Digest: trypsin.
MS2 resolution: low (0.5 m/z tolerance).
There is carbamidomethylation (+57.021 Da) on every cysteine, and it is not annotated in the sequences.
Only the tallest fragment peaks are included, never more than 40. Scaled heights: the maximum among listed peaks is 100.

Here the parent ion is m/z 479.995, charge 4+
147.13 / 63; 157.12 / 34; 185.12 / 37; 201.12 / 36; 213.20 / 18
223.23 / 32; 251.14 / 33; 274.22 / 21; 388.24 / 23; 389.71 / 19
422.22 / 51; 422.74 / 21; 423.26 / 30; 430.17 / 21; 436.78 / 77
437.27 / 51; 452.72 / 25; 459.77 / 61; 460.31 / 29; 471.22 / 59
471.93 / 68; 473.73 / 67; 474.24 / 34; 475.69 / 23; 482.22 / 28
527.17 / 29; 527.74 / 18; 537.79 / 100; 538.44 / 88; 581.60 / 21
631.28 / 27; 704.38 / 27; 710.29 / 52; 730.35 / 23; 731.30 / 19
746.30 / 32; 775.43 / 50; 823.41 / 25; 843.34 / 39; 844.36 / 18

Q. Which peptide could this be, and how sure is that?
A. RRYQSSPAKPDSSFYK
Assignment confidence: 0.99

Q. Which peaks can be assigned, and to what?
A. y1+ at 147.13; y5+ at 631.28; y6+ at 746.30; y7+ at 843.34; y7++ at 422.22; b2++ at 157.12; b6++ at 389.71; b8++ at 473.73; b9++ at 537.79; y4-NH3+ at 527.17; p-H2O++++ at 475.69; y7+ isotope at 844.36

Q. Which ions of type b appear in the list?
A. b2, b6, b8 and b9.

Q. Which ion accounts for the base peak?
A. m/z 537.79 corresponds to b9++, i.e. the first 9 residues (RRYQSSPAK), charge 2+.

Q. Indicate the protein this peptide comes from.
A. Band 3 anion transport protein (SLC4A1, P02730), residues 345 to 360.